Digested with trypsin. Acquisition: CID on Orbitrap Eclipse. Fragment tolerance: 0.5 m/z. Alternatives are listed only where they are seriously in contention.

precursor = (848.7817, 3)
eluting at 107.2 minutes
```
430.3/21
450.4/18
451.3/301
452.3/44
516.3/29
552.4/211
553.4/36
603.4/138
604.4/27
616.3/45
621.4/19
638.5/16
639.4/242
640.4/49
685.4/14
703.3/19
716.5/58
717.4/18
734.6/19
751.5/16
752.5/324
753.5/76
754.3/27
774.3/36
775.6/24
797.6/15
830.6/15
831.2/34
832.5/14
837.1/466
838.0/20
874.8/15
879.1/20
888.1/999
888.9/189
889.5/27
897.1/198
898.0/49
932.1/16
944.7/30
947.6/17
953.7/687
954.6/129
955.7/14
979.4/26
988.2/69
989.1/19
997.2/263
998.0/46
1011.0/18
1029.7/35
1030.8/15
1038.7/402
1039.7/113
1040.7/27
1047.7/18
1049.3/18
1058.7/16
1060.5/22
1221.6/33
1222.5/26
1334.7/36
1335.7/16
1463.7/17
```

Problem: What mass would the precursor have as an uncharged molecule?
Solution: A neutral mass of 2543.323 Da follows from (m/z − 1.00728) × 3.

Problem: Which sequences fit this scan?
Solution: {"TSQIGESFEEILEETVISTK[+304.2071]": "secure, 99%"}

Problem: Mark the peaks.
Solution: 451.3 is y1; 552.4 is y2; 639.4 is y3; 752.5 is y4; 1029.7 is y15^2; 430.3 is b4; 616.3 is b6; 979.4 is b9; 1221.6 is b11; 1334.7 is b12; 1463.7 is b13; 897.1 is b16^2; 953.7 is b17^2; 997.2 is b18^2; 888.1 is b16-18^2; 944.7 is b17-18^2; 988.2 is b18-18^2; 1038.7 is b19-18^2; 452.3 is y1 iso1; 553.4 is y2 iso1; 640.4 is y3 iso1; 753.5 is y4 iso1; 1222.5 is b11 iso1; 1335.7 is b12 iso1

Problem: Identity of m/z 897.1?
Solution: The ion b16^2 accounts for m/z 897.1: the first 16 residues (TSQIGESFEEILEETV), charge 2+.

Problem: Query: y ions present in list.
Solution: y1, y2, y3, y4 and y15.

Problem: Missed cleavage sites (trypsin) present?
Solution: Missed cleavages: none.

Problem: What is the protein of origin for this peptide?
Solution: Alpha-internexin (INA, Q16352), residues 463 to 482.